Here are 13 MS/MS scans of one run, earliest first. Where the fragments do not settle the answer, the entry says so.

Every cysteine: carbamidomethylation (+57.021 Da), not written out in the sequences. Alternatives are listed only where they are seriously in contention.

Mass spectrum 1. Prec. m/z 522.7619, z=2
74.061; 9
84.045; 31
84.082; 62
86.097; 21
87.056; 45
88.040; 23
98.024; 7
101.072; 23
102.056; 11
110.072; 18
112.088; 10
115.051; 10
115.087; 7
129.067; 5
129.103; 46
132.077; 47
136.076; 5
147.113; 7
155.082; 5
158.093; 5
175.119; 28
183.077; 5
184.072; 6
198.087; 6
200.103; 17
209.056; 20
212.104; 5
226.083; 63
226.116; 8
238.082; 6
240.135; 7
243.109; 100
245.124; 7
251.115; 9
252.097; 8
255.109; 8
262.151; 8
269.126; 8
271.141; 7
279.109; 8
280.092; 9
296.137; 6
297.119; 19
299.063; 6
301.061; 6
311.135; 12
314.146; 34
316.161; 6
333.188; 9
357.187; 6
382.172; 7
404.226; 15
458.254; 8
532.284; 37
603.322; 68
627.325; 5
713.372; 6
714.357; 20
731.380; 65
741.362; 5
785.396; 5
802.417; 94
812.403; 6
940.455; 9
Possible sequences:
#1 NQAQAGAAASR [0.99]
Precursor error: -1.5 ppm
Order not shown by the fragments: N1-Q2, G6-A7
Peak labels: 243.109 (b(2)), 802.417 (y(9)), 603.322 (y(7)), 731.380 (y(8)), 226.083 (b(2)-NH3), 87.056 (a(1)), 532.284 (y(6)), 314.146 (b(3)), 84.045 (Q-NH3 immonium), 175.119 (y(1)), 101.072 (Q immonium), 714.357 (y(8)-NH3), 297.119 (b(3)-NH3), 200.103 (int(QA)), 404.226 (y(4)), 112.088 (R-NH3 immonium), 333.188 (y(3)), 262.151 (y(2)), 271.141 (int(AQA)), 245.124 (y(2)-NH3), 713.372 (y(8)-H2O), 296.137 (b(3)-H2O), 357.187 (y(8)-H2O^2), 316.161 (y(3)-NH3), 158.093 (y(1)-NH3), 785.396 (y(9)-NH3), 129.067 (int(AG))

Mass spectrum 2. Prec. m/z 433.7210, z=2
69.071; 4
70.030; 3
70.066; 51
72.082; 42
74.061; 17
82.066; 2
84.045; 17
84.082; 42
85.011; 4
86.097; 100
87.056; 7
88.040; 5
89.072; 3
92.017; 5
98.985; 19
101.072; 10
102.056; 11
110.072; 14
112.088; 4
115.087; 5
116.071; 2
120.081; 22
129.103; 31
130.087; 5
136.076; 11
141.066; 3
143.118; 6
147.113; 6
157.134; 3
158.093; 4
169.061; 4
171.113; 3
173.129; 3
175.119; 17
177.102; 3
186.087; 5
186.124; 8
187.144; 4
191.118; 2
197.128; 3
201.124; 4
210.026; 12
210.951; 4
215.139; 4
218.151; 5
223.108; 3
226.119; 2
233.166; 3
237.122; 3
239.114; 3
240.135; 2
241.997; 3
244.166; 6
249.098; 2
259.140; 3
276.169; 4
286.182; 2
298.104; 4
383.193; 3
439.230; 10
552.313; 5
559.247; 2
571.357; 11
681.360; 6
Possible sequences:
#1 ANELYTR [0.98]
Precursor error: -2.2 ppm
Order not shown by the fragments: A1-N2
Peak labels: 86.097 (L/I immonium), 175.119 (y(1)), 74.061 (T immonium), 84.045 (E-H2O immonium), 136.076 (Y immonium), 102.056 (E immonium), 439.230 (y(3)), 87.056 (N immonium), 681.360 (y(5)), 186.087 (b(2)), 552.313 (y(4)), 276.169 (y(2)), 112.088 (R-NH3 immonium), 158.093 (a(2)), 298.104 (b(3)-NH3), 169.061 (b(2)-NH3), 259.140 (y(2)-NH3)

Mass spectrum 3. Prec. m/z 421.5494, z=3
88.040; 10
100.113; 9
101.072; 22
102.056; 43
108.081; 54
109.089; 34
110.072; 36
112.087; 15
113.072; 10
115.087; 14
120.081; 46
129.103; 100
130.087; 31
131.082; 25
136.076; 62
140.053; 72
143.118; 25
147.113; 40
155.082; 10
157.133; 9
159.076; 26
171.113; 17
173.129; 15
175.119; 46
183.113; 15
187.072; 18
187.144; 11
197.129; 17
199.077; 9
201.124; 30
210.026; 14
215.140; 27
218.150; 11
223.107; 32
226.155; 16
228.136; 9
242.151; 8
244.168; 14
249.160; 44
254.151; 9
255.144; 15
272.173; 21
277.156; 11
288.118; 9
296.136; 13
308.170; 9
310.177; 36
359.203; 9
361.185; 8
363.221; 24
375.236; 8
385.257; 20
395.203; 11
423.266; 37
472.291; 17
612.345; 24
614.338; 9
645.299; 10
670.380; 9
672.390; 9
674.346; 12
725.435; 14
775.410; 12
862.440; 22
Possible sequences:
#1 TGELSYSAHVAK [0.99]
Precursor error: -3.1 ppm
Order not shown by the fragments: T1-G2, S7-V10
Peak labels: 129.103 (y(1)-H2O), 136.076 (Y immonium), 102.056 (E immonium), 147.113 (y(1)), 110.072 (H immonium), 130.087 (y(1)-NH3), 201.124 (y(2)-NH3), 159.076 (b(2)), 131.082 (a(2)), 612.345 (y(6)), 862.440 (y(8)), 296.136 (int(SAH)), 775.410 (y(7)), 395.203 (int(SAHV)), 218.150 (y(2)), 288.118 (b(3)), 308.170 (int(AHV))

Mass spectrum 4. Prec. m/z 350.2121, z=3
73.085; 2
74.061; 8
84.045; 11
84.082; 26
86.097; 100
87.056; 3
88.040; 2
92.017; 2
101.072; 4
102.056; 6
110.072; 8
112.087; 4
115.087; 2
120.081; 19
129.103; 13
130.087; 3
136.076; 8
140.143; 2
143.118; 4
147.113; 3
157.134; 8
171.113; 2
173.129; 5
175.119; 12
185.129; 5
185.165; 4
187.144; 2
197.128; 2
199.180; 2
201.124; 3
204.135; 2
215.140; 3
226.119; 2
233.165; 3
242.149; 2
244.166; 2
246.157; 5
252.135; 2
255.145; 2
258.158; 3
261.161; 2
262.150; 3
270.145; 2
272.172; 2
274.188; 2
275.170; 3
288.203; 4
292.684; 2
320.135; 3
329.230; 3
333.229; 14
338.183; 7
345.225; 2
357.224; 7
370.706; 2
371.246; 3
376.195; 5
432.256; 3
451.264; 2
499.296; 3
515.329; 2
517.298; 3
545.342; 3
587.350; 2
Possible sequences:
#1 RTVFELRK [0.80]
Peak labels: 86.097 (L/I immonium), 84.082 (K-NH3 immonium), 120.081 (F immonium), 129.103 (y(1)-H2O), 84.045 (E-H2O immonium), 74.061 (y(1)^2), 357.224 (b(3)), 102.056 (E immonium), 112.087 (R-NH3 immonium), 147.113 (y(1)), 130.087 (y(1)-NH3), 329.230 (a(3)), 258.158 (b(2)), 545.342 (y(4))

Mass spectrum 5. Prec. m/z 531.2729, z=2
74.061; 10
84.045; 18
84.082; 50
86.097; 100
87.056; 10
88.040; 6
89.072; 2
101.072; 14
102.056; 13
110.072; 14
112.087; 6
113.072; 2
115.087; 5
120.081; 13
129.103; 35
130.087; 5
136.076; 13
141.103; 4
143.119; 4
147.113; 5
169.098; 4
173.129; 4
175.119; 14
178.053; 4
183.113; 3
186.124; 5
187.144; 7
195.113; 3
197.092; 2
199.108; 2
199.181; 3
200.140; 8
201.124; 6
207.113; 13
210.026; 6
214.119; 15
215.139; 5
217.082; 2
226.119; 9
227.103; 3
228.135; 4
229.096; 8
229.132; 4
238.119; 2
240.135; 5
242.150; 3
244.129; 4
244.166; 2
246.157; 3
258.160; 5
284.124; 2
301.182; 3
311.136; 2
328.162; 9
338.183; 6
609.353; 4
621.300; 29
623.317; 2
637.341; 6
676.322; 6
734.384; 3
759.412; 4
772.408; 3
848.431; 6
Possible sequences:
#1 VNNLPGEYR [0.95]
Precursor error: +1.0 ppm
Order not shown by the fragments: V1-N2, P5-E7
Peak labels: 86.097 (L/I immonium), 621.300 (y(5)), 84.045 (E-H2O immonium), 214.119 (b(2)), 175.119 (y(1)), 136.076 (Y immonium), 102.056 (E immonium), 87.056 (N immonium), 328.162 (b(3)), 338.183 (y(2)), 112.087 (R-NH3 immonium), 848.431 (y(7)), 186.124 (a(2)), 734.384 (y(6)), 197.092 (b(2)-NH3), 284.124 (int(PGE)), 311.136 (b(3)-NH3)

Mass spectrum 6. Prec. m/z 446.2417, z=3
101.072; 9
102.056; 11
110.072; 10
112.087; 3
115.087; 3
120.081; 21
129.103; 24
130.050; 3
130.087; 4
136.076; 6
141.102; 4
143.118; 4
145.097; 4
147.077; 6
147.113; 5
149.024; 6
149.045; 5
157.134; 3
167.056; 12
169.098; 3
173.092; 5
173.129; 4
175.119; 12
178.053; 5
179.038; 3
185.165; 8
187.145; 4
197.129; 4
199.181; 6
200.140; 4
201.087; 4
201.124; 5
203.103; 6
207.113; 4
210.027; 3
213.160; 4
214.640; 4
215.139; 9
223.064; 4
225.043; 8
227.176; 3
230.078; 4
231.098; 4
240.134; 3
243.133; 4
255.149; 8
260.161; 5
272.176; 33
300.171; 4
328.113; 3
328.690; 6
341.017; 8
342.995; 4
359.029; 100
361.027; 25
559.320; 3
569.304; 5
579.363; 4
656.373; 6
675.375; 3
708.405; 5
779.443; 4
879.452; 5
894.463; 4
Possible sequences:
#1 VLETDAELYRK [0.90]
Precursor error: -0.1 ppm
Order not shown by the fragments: V1-L2, E3-T4, L8-R10
Peak labels: 129.103 (y(1)-H2O), 102.056 (E immonium), 185.165 (a(2)), 136.076 (Y immonium), 147.113 (y(1)), 708.405 (y(5)), 894.463 (y(7)), 779.443 (y(6)), 130.087 (y(1)-NH3), 579.363 (y(4)), 213.160 (b(2)), 112.087 (R-NH3 immonium)

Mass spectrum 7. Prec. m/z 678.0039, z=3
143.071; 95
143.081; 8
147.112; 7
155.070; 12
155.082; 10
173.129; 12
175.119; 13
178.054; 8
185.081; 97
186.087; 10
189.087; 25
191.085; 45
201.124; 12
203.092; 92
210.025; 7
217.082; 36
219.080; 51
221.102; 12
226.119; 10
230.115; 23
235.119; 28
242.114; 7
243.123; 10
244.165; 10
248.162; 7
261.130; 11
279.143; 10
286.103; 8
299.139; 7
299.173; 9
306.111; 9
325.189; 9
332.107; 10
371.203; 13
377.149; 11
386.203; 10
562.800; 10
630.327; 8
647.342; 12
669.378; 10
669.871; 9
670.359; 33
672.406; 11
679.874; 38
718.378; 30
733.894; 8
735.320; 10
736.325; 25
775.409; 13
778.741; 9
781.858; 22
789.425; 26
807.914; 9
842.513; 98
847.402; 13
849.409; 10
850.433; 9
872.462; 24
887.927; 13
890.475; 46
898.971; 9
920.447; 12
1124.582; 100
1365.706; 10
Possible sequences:
#1 M(+15.99)ASLM(+15.99)TQIPHTAAGQTVSR [0.99]
Precursor error: +1.0 ppm
Order not shown by the fragments: M1-A2, L4-M5, Q7-I8, P9-H10, G14-S18
Peak labels: 1124.582 (y(11)), 219.080 (b(2)), 890.475 (y(9)), 191.085 (a(2)), 718.378 (y(7)), 789.425 (y(8)), 872.462 (y(9)-H2O), 175.119 (y(1)), 647.342 (y(6)), 920.447 (b(18)-H2O^2), 377.149 (int(M(+15.99)TQ)), 1365.706 (y(13)), 155.082 (b(2)-CH4SO), 562.800 (y(11)^2), 386.203 (y(8)-H2O^2), 306.111 (b(3)), 733.894 (y(14)^2), 630.327 (y(6)-NH3), 242.114 (b(3)-CH4SO)

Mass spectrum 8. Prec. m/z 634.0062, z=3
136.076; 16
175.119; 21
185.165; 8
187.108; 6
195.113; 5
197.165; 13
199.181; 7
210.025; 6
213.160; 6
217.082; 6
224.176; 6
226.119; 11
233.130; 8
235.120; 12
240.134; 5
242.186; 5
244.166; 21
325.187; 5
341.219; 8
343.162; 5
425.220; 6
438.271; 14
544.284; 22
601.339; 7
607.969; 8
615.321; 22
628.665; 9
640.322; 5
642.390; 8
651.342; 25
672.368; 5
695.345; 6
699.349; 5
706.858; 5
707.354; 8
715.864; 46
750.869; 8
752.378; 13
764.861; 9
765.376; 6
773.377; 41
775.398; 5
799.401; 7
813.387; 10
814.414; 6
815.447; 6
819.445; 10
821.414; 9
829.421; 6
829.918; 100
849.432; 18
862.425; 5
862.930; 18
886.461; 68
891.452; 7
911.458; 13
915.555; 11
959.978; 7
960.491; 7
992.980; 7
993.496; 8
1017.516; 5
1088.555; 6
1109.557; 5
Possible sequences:
#1 KLLDEGRAGENCGVLLR [0.99]
Precursor error: -1.5 ppm
Order not shown by the fragments: G6-R7, E10-L16
Peak labels: 829.918 (y(15)^2), 886.461 (y(16)^2), 715.864 (y(13)^2), 773.377 (y(14)^2), 651.342 (y(12)^2), 175.119 (y(1)), 764.861 (y(14)-NH3^2), 707.354 (y(13)-NH3^2), 185.165 (int(VL-CO)), 960.491 (y(8)), 224.176 (b(2)-H2O), 213.160 (int(VL)), 1088.555 (y(10)), 242.186 (b(2)), 1017.516 (y(9)), 706.858 (y(13)-H2O^2)

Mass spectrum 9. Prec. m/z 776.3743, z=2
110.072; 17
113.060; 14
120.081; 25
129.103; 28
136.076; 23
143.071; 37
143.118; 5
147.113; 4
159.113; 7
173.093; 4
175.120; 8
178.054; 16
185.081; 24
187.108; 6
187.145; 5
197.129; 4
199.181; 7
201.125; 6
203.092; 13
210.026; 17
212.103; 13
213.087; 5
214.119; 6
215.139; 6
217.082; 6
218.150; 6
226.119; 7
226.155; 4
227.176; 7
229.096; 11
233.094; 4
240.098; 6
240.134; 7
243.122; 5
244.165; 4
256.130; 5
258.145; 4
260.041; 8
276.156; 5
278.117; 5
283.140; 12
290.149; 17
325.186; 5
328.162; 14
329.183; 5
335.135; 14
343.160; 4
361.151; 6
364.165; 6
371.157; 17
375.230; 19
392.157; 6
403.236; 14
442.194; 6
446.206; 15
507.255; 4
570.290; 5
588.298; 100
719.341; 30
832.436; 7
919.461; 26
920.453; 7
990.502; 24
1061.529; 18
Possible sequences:
#1 VGGNYAASLMP(+15.99)GAEAK [0.90]
#2 VGGNYAASLM(+15.99)PGAEAK [0.05]
Precursor error: -3.8 ppm
Order not shown by the fragments: V1-G3, P11-E14
Peak labels, assuming the first: 588.298 (y(6)), 719.341 (y(7)), 129.103 (a(2)), 919.461 (y(9)), 990.502 (y(10)), 136.076 (Y immonium), 1061.529 (y(11)), 371.157 (int(P(+15.99)GAE)), 328.162 (b(4)), 335.135 (int(GNY)), 832.436 (y(8)), 392.157 (int(GGNY)), 214.119 (b(3)), 218.150 (y(2)), 201.125 (y(2)-NH3), 442.194 (int(P(+15.99)GAEA)), 329.183 (y(3)-H2O), 570.290 (y(6)-H2O), 147.113 (y(1))

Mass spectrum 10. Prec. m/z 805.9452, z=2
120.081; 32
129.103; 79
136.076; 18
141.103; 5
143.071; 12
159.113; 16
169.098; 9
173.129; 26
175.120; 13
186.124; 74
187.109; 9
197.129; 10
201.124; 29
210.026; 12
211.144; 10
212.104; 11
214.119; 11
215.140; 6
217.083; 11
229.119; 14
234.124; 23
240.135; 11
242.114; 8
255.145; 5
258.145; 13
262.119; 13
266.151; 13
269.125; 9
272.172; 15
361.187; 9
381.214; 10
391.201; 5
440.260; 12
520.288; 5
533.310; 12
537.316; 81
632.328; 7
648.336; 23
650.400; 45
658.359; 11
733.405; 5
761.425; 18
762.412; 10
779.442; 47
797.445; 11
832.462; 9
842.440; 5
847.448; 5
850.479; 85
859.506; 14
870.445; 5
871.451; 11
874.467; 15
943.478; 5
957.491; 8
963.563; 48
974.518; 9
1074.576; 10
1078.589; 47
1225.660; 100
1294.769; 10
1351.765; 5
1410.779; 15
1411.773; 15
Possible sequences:
#1 SLGKFDLAEIPPAPR [0.99]
Precursor error: -4.3 ppm
Order not shown by the fragments: S1-L2, P12-A13
Peak labels: 1225.660 (y(11)), 850.479 (y(8)), 537.316 (y(5)), 186.124 (int(GK)), 963.563 (y(9)), 779.442 (y(7)), 1078.589 (y(10)), 650.400 (y(6)), 120.081 (F immonium), 201.124 (b(2)), 173.129 (a(2)), 648.336 (b(6)), 761.425 (b(7)), 1411.773 (y(13) 13C), 1410.779 (y(13)), 272.172 (y(2)), 229.119 (int(DL)), 258.145 (b(3)), 266.151 (int(PPA)), 175.120 (y(1)), 533.310 (b(5)), 440.260 (y(4)), 240.135 (b(3)-H2O), 797.445 (prec-NH3^2), 381.214 (b(7)^2), 1074.576 (b(10)), 762.412 (y(7)-NH3), 211.144 (int(IP)), 169.098 (int(PA)), 832.462 (b(8)), 520.288 (y(5)-NH3), 255.145 (y(2)-NH3), 391.201 (int(KFD)), 141.103 (int(PA-CO))

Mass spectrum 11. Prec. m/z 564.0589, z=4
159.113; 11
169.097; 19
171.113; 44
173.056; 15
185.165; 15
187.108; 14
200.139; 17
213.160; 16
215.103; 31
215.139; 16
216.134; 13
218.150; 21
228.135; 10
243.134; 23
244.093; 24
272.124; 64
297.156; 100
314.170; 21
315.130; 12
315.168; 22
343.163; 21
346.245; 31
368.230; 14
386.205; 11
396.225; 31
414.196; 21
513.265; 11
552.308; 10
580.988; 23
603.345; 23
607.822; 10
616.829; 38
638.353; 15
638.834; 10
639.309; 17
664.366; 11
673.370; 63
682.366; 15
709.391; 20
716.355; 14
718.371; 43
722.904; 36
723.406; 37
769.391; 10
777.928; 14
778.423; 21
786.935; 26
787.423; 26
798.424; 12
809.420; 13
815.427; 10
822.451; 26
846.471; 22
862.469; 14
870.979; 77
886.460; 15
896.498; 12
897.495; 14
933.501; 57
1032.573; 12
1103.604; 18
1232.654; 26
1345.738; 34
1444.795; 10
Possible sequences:
#1 AVVDGAPAQVLEAVSKDAADKAK [0.99]
Precursor error: +2.3 ppm
Order not shown by the fragments: A1-V2, V3-A6, A18-D20, A22-K23
Peak labels: 297.156 (int(PAQ)), 870.979 (y(17)^2), 272.124 (int(VDG)), 673.370 (y(13)^2), 933.501 (y(9)), 171.113 (b(2)), 718.371 (y(7)), 616.829 (y(12)^2), 723.406 (y(14)^2 13C), 722.904 (y(14)^2), 1345.738 (y(13)), 346.245 (y(3)), 215.103 (int(VD)), 396.225 (int(PAQV)), 822.451 (y(16)^2), 1232.654 (y(12)), 786.935 (y(15)^2), 244.093 (int(DGA)), 603.345 (y(6)), 580.988 (y(17)^3), 243.134 (int(LE)), 315.168 (int(KDA)), 846.471 (y(8)), 314.170 (int(VVD)), 343.163 (int(VDGA)), 218.150 (y(2)), 778.423 (y(15)-NH3^2), 169.097 (int(AP)), 1103.604 (y(11)), 200.139 (y(2)-H2O), 215.139 (int(LE-CO)), 213.160 (int(VL)), 173.056 (int(DG)), 185.165 (int(VL-CO)), 638.353 (int(PAQVLE)), 777.928 (y(15)-H2O^2), 187.108 (int(VS)), 862.469 (y(17)-NH3^2), 897.495 (y(18)-H2O^2), 809.420 (b(9)), 216.134 (int(SK)), 1032.573 (y(10)), 386.205 (int(KDAA)), 159.113 (int(VS-CO)), 664.366 (y(13)-H2O^2), 513.265 (b(6)), 552.308 (y(11)^2), 228.135 (int(QV)), 607.822 (y(12)-H2O^2), 1444.795 (y(14))

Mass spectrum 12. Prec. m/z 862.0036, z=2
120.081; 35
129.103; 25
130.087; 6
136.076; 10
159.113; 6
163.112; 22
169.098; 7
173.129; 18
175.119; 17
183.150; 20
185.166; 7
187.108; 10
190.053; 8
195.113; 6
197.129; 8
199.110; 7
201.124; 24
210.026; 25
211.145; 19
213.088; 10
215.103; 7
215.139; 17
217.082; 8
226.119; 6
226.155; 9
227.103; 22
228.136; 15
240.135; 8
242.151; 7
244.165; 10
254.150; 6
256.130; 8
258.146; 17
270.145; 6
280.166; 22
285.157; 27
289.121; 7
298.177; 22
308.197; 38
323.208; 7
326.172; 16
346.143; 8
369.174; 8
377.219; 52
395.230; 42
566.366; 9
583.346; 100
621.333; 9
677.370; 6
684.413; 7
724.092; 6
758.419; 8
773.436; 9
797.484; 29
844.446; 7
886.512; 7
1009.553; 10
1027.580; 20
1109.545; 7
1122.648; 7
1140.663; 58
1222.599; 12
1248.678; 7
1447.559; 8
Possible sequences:
#1 KQQVVTLTELPPISIG [0.90]
Precursor error: -0.1 ppm
Order not shown by the fragments: K1-V5, T8-E9, P11-G16
Peak labels: 583.346 (b(5)), 1140.663 (b(10)), 395.230 (int(PPIS)), 308.197 (int(LPP)), 797.484 (b(7)), 280.166 (int(PIS-H2O)), 298.177 (int(PIS)), 1027.580 (b(9)), 258.146 (y(3)-H2O), 1009.553 (b(9)-H2O), 240.135 (b(2)-NH3), 1122.648 (b(10)-H2O), 684.413 (b(6))

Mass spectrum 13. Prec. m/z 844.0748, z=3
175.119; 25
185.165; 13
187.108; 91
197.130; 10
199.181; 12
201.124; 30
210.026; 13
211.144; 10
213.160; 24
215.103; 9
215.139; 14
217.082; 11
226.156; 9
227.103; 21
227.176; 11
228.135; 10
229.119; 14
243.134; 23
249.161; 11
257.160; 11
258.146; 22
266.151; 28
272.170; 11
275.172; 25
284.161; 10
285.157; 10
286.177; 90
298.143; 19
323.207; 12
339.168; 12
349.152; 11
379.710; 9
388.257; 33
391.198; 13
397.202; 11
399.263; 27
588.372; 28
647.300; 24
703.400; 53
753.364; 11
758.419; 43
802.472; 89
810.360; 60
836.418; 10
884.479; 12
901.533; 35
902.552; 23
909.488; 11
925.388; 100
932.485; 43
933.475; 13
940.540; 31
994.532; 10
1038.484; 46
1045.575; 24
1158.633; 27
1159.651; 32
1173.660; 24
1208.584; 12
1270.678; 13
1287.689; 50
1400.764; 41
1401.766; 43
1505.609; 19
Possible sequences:
#1 LYNAVQYGIDANGLIDYDEVER [0.90]
Precursor error: +0.1 ppm
Order not shown by the fragments: L1-N3, A4-A11, N12-L14, D18-E21
Peak labels: 925.388 (y(7)), 810.360 (y(6)), 1038.484 (y(8)), 175.119 (y(1)), 647.300 (y(5)), 391.198 (b(3)), 1208.584 (b(11)), 249.161 (a(2))
Likely also present: SVVLEEQVVDTVLQK, charge 2, m/z 843.47; its peaks: 187.108 (b(2)), 275.172 (y(2)), 286.177 (b(3)), 388.257 (y(3)), 399.263 (b(4)), 588.372 (y(5)), 703.400 (y(6)), 802.472 (y(7)), 884.479 (b(8)), 901.533 (y(8)), 1158.633 (y(10)), 1400.764 (y(12))

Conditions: Proteolytic enzyme: trypsin. Fragmentation by HCD; spectra measured on Q Exactive HF.